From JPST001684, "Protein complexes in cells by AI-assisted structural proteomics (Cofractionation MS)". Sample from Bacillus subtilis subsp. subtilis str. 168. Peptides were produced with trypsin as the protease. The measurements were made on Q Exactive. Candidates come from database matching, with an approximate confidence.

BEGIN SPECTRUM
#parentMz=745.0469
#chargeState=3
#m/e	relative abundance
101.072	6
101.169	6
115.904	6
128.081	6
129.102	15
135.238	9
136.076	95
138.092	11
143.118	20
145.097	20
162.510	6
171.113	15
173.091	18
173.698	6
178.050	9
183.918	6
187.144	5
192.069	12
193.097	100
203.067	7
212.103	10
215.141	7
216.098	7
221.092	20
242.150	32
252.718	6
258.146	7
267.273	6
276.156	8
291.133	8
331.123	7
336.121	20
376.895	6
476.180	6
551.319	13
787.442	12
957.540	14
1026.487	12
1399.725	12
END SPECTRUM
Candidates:
1. GYDSAGIAVANEQGIHVFKEK	highly likely
Molecular formula: C99H153N27O32 | Calculated mass: 2232.1175 Da | Error: +0.6 ppm | Bonds covered: 7 of 20 | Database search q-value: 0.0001 | Source protein: Glutamine--fructose-6-phosphate aminotransferase [isomerizing] (glmS, P0CI73) | Protein positions: 28-48 | Observed mass: 2232.119 Da | Order not shown by the fragments: G1-Y2, S4-V9, A10-Q13, G14-I15, H16-V17, F18-K19, E20-K21
Peak identities: 276.156 is y2 +EK; 551.319 is y4 +FK; 787.442 is y6 +HV; 957.540 is y8 +GI; 1399.725 is y12; 221.092 is b2 +GY; 336.121 is b3 +D; 129.102 is y1-H2O; 258.146 is y2-H2O; 476.180 is b5-H2O; 193.097 is a2; 143.118 is GI-CO internal; 171.113 is GI internal; 203.067 is DS internal; 216.098 is SAG internal; 242.150 is AGI internal; 331.123 is DSAG internal; 101.072 is imm. Q; 136.076 is imm. Y